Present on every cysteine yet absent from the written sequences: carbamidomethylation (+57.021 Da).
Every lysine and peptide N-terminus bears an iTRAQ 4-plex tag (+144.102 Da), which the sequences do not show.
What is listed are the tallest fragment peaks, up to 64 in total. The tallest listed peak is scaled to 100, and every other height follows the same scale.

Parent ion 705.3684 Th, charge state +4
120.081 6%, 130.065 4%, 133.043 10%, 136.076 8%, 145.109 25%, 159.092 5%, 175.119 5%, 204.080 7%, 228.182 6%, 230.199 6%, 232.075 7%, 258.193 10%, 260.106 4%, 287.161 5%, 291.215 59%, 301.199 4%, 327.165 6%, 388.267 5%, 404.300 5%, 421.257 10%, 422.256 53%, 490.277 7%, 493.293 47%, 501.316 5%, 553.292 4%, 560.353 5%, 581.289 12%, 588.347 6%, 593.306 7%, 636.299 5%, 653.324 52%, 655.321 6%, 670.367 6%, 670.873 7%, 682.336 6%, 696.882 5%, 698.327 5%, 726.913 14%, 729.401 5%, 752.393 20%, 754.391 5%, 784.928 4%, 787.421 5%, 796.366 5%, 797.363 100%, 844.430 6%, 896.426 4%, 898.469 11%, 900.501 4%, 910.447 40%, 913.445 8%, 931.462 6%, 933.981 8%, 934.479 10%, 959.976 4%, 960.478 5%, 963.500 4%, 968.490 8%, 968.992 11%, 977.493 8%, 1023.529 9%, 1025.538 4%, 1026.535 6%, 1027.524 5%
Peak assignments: {"291.215": "y1 +K", "422.256": "y2 +M", "493.293": "y3 +A", "653.324": "y4 +C", "327.165": "y4^2+", "752.393": "y5 +V", "670.367": "y9^2+", "726.913": "y10^2+ +L", "898.469": "y13^2+ +NND", "258.193": "b1 +I", "421.257": "b2 +Y", "581.289": "b3 +C", "682.336": "b4 +T", "797.363": "b5 +D", "910.447": "b6 +L", "1023.529": "b7 +L", "933.981": "b13^2+", "977.493": "b14^2+ +S", "636.299": "y4-NH3", "968.490": "b14-H2O^2+", "968.992": "b14-NH3^2+", "230.199": "a1", "553.292": "a3", "204.080": "int CA-CO", "232.075": "int CA", "260.106": "int VC", "501.316": "int DLK", "588.347": "int LKDS", "133.043": "imm. C(cam)", "136.076": "imm. Y", "145.109": "intact tag", "670.873": "y9^2+ 13C", "934.479": "b13^2+ 13C"}
Peptide: IYCTDLLNNDLKDSIVCAMK
Confidence: 0.99
Formula: C113[13C]9H204N29[15N]3O37S3
Calculated mass: 2817.4440 Da
Precursor error: +0.2 ppm
Intensity explained: 79%
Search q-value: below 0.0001
Species: Mus musculus
Residues whose order the peaks leave open: N8-D10, K12-D13

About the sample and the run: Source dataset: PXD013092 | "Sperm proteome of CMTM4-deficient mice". Source organism: Mus musculus. Experimental condition: material: sperm; itraq mix: Cmtm4 knockout and wild type. Digestion enzyme: trypsin. MS instrument: Q Exactive.